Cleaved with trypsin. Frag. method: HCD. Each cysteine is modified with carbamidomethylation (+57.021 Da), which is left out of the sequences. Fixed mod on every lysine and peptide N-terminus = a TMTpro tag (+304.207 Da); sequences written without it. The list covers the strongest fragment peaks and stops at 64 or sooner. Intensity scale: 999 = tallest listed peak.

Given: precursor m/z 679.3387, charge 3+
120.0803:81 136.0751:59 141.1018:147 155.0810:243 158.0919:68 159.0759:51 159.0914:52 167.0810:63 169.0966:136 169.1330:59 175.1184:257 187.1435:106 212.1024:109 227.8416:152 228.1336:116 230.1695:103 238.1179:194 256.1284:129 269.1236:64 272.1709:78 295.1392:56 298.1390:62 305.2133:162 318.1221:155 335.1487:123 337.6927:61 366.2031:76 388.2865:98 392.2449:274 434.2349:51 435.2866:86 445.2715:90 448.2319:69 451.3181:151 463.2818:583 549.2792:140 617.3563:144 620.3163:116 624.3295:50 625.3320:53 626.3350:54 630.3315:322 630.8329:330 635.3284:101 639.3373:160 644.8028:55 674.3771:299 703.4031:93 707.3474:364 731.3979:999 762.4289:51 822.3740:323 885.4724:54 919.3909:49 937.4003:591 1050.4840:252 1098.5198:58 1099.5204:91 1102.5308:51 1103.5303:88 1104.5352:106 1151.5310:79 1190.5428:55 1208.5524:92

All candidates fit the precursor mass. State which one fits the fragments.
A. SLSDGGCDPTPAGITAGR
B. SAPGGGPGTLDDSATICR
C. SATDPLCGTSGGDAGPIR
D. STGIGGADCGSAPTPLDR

SAPGGGPGTLDDSATICR, listed as B. Matched ions (b and y): 2 for A, 17 for B, 3 for C and 2 for D.

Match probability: 0.99
Ion assignments: 141.10: AP-28 internal; 155.08: PG internal; 158.09: y1-17; 159.08: GT internal; 169.10: AP internal; 175.12: y1; 212.10: PGG internal; 238.12: PGT-18 internal; 256.13: PGT internal; 269.12: PGGG internal; 305.21: intact tag; 318.12: y2-17; 335.15: y2; 392.24: b1; 435.29: a2; 445.27: b2-18; 448.23: y3; 463.28: b2; 549.28: y4; 617.36: b4; 620.32: y5; 674.38: b5; 703.40: a6; 707.35: y6; 731.40: b6; 822.37: y7; 885.47: b8; 919.39: y8-18; 937.40: y8; 1050.48: y9; 1151.53: y10; 1190.54: y11-18; 1208.55: y11